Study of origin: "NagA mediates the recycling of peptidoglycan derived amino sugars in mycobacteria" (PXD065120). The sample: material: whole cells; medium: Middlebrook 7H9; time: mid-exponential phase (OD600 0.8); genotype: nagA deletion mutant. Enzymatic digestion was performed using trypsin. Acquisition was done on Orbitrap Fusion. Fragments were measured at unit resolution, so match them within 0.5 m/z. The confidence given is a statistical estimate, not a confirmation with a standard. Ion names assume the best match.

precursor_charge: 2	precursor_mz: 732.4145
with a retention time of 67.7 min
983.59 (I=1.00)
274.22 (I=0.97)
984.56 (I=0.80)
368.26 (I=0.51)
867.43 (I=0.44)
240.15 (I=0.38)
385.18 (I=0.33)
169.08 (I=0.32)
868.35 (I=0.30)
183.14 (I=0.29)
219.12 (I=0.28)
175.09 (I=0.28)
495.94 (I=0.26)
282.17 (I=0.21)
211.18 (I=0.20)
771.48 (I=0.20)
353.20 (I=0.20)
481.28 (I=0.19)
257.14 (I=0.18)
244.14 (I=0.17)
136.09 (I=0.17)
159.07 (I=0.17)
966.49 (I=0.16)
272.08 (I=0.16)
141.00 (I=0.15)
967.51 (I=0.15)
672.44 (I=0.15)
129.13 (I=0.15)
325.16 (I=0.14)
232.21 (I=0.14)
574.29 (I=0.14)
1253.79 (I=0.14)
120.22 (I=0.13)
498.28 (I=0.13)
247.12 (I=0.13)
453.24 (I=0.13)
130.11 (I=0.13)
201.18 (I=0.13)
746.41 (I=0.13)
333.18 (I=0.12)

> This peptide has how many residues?
Number of residues: 14.

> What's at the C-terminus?
Arginine, i.e. R.

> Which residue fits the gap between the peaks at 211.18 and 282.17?
The step is 70.99; alanine (A) has residue mass 71.04 and matches it.

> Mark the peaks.
175.09 (y(1) +R) | 274.22 (y(2) +V) | 672.44 (y(6)) | 771.48 (y(7) +V) | 983.59 (y(9) +PD) | 1253.79 (y(12) +AAQ) | 211.18 (b(2) +IP) | 282.17 (b(3) +A) | 353.20 (b(4) +A) | 481.28 (b(5) +Q) | 257.14 (y(2)-NH3) | 966.49 (y(9)-NH3) | 183.14 (a(2)) | 325.16 (a(4)) | 453.24 (a(5)) | 984.56 (y(9) isotope)

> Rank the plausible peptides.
{"IPAAQPDVAVLDVR": 0.99}

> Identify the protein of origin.
Two component transcriptional regulatory protein devr (MSMEG_5244, A0R2V2), residues 43 to 56.